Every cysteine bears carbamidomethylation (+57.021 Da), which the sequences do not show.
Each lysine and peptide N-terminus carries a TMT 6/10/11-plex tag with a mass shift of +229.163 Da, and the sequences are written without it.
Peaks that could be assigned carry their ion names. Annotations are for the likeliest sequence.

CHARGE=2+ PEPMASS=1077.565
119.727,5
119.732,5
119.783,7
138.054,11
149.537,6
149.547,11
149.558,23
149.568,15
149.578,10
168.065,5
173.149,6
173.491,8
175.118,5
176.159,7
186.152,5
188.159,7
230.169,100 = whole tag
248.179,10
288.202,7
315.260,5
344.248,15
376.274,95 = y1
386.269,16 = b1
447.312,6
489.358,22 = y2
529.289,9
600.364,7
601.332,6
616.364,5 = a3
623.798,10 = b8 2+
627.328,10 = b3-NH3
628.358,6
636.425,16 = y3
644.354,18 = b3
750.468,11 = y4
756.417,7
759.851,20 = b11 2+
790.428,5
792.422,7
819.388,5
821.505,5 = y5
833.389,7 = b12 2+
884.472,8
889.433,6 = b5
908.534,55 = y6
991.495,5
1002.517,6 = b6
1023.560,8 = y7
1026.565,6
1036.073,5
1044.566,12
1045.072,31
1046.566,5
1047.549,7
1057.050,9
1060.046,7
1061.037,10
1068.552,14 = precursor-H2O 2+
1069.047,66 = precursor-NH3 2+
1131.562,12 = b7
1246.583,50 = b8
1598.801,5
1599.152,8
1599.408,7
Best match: REEMNLEDSANFIK (0.99)
Modified residues: only the fixed ones
Elemental formula: C87[13C]8H154N22[15N]2O30S
Calculated monoisotopic mass: 2153.1192 Da
Share of listed intensity explained: 60%
Precursor neutral mass: 2153.115 Da
Residues the ladder does not order: M4-N5

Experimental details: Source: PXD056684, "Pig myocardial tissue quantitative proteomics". Taxonomy: Sus scrofa domesticus. Myocardial proteins were digested with trypsin on 30K filters and labelled with TMT10plex. Peptides were separated on a 50 cm C18 nano-column with a 300 min gradient and analysed on an Orbitrap Fusion by DDA with HCD fragmentation. The sample: strain: Large White; material: myocardial tissue. Digestion enzyme: trypsin. MS2 spectra: HCD, acquired on Orbitrap Fusion.